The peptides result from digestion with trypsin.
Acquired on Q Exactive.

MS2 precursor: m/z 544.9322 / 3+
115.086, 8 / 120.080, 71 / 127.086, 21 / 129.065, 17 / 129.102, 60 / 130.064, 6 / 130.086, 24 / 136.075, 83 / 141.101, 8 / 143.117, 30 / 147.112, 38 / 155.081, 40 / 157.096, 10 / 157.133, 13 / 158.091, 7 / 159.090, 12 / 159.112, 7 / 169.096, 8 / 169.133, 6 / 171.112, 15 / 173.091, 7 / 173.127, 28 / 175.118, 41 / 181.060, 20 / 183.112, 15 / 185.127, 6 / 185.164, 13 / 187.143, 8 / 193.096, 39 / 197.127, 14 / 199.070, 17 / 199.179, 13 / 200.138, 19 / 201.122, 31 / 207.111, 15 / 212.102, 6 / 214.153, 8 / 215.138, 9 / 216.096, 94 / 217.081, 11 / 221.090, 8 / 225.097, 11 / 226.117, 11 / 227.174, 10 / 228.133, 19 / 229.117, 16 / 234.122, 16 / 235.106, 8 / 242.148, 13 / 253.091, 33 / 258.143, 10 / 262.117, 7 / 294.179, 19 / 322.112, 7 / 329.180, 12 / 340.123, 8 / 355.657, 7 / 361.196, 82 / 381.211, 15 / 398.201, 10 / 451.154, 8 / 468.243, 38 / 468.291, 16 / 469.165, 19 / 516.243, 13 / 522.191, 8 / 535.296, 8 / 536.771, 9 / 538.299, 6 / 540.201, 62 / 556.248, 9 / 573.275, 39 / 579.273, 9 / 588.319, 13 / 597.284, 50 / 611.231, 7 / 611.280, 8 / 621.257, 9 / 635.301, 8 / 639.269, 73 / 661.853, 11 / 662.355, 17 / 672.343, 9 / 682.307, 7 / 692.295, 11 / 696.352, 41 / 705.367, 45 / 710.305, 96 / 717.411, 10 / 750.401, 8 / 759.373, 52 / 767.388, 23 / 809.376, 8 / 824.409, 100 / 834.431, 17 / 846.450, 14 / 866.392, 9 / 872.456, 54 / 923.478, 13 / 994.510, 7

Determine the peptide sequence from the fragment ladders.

With a charge of 3+, the precursor at m/z 544.9322 amounts to 1631.775 Da as a neutral molecule.

y series read C-terminus first; origin at water plus a proton (19.018):
y1 147.112: +128.094 = K
y2 294.179: +147.067 = F
y3 381.211: +87.032 = S
y4 468.243: +87.032 = S
y5 597.284: +129.041 = E
y6 696.352: +99.068 = V
y7 767.388: +71.036 = A
y8 824.409: +57.021 = G
y9 923.478: +99.069 = V
y10 994.510: +71.032 = A
Difference between MH+ and the last y ion: 638.27 = a stretch of undetermined residues

Beginning at a proton (1.007), read the b ions from the N-terminus:
b2 253.091: +252.084 = tentatively D + H, order unknown
b3 340.123: +87.032 = S
b4 469.165: +129.042 = E
b5 540.201: +71.036 = A
b6 639.269: +99.068 = V
b7 710.305: +71.036 = A
b8 809.376: +99.071 = V
b9 866.392: +57.016 = G

Result: <gap 252.084>SEAVAVGAVESSFK, incomplete where a mass is shown.

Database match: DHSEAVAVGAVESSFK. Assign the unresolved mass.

DH weighs 252.086, for the gap of 252.084.
The peptide's calculated mass is 1631.779 Da.

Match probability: 99%
Fragment ions:
y8	824.41
b7	710.31
b6	639.27
immonium F	120.08
b5	540.20
y1-18	129.10
y15^2	759.37
y5	597.28
y6	696.35
y1	147.11
y4	468.24
b2	253.09
internal VE-28	201.12
internal AV-28	143.12
y1-17	130.09
y7	767.39
y2	294.18
internal AVG	228.13
b4	469.17
internal GA	129.07
internal SE-18	199.07
internal VE	229.12
internal AV	171.11
y3	381.21
internal SF-28	207.11
internal AVA	242.15
y9	923.48
a2	225.10
internal SE	217.08
b7-18	692.30
internal VG	157.10
b9	866.39
y5-18	579.27
b6-18	621.26
b8	809.38
b3	340.12
internal SF	235.11
b5-18	522.19
b4-18	451.15
a7	682.31
y10	994.51
b3-18	322.11
b7^2	355.66